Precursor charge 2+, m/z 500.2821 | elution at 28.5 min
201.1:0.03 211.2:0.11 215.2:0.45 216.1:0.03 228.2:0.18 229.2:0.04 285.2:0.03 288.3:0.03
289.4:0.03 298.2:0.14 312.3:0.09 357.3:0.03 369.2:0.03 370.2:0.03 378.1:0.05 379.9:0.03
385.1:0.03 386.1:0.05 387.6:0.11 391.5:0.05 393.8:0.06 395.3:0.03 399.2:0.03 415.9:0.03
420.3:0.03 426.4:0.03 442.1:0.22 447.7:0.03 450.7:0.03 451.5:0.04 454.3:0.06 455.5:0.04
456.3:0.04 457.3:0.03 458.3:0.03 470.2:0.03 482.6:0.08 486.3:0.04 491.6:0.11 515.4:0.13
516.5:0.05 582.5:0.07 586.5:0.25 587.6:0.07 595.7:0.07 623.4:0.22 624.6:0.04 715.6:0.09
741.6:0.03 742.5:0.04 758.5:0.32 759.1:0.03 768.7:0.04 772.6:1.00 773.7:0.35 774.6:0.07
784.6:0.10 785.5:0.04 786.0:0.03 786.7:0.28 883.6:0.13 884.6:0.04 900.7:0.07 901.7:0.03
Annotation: 288.3 y2, 387.6 y3, 458.3 y4, 515.4 y5, 586.5 y6, 715.6 y7, 772.6 y8, 900.7 y9, 228.2 b2, 285.2 b3, 883.6 y9-NH3, 442.1 y9-H2O 2+, 211.2 b2-NH3, 491.6 precursor-H2O 2+, 516.5 y5 isotope, 587.6 y6 isotope, 773.7 y8 isotope, 884.6 y9-NH3 isotope, 901.7 y9 isotope
Proposed peptide: VQGEAGAVIR, 99%
Mods: none
Calculated monoisotopic mass: 998.5509 Da
Backbone bonds with an ion: 8 of 9
Taxon: Arabidopsis thaliana
Precursor neutral mass: 998.550 Da

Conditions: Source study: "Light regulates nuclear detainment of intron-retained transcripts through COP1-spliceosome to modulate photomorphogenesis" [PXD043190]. The origin of the sample is Arabidopsis thaliana. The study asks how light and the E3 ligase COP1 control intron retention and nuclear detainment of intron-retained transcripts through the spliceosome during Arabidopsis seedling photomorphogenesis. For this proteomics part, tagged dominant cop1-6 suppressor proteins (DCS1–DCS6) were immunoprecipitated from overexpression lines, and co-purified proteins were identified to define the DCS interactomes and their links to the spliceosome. The sample: genotype: DCS4 overexpression (Flag tag); treatment: immunoprecipitation bait DCS4 (Flag tag). Proteins were cut into peptides with trypsin. The fragmentation method was HCD, and the measurements were made on Orbitrap Fusion. The fragment scans are low resolution (about ±0.5 m/z).